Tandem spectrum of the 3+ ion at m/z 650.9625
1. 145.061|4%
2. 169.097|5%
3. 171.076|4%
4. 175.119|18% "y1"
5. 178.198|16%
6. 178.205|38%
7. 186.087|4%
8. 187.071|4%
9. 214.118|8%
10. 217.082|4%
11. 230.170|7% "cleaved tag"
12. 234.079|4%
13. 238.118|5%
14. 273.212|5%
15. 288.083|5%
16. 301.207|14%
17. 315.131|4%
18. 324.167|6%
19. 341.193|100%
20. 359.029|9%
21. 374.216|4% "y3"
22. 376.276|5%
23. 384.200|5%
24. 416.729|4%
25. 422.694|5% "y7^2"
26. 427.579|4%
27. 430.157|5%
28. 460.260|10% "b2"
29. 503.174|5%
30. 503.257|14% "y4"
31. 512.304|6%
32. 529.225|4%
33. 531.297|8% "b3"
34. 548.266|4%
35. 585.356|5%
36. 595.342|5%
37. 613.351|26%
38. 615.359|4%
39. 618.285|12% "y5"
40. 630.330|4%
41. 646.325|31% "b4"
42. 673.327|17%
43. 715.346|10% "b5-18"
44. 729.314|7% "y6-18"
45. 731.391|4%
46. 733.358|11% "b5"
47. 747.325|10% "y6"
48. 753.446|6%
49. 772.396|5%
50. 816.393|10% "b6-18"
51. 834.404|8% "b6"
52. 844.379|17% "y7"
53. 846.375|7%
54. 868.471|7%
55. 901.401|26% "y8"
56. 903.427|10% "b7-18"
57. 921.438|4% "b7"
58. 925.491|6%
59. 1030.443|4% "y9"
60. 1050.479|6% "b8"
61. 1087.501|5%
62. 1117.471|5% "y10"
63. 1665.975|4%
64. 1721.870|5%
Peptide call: (tmt)-TEADSTSEGPEDEAQR
Confidence: very strong
Chemical formula: C74[13C]4H124N21[15N]O36 | Theoretical neutral mass: 1949.8653 Da | Share of listed intensity explained: 38% | Backbone bonds with an ion: 13 of 15 | Protein's organism: Mus musculus | Measured neutral mass: 1949.866 Da | Residues whose order the peaks leave open: T1-E2, A14-Q15

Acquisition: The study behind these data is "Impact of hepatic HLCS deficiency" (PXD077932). Source species: Mus musculus. Sample details: run type: fraction series; material: liver; genotype: Hlcs floxed; time: 24 h fasted; tmt mix: eGFP-injected control and iCre-injected Hlcs liver knockout; fraction: 4. Digestion was done with trypsin. Instrument: Orbitrap Fusion Lumos; fragmentation: HCD.